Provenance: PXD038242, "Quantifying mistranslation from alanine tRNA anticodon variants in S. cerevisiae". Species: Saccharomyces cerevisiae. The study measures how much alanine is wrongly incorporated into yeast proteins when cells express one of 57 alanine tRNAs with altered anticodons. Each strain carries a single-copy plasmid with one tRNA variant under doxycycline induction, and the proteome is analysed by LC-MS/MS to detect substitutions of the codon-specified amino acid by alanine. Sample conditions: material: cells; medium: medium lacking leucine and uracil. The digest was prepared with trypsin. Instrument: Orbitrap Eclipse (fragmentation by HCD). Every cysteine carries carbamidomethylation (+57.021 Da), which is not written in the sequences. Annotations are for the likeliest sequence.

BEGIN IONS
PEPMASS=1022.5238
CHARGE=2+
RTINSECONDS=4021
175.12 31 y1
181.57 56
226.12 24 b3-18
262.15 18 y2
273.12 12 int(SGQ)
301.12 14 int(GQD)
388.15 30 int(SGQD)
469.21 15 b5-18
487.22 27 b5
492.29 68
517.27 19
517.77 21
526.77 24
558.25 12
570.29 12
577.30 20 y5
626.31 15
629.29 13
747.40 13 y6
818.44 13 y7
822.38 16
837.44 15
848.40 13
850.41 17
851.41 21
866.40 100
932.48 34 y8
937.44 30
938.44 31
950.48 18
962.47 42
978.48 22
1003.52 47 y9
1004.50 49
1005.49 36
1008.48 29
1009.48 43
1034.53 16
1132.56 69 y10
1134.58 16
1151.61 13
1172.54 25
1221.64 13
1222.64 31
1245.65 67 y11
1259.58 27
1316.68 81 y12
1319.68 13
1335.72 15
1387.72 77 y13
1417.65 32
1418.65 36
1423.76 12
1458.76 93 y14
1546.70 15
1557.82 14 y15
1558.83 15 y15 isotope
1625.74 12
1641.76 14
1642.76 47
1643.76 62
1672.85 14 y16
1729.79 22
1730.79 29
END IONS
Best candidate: VSGQDVAAALEANAK[+42.0106]SVESR (prob. 0.99)
Formula: C84H142N26O33 | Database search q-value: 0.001 | Protein match: 5-methyltetrahydropteroyltriglutamate--homocysteine methyltransferase (MET6, P05694) | Cleavage: one end was not made by the enzyme | Order taken from the database: V1-Q4, S16-E18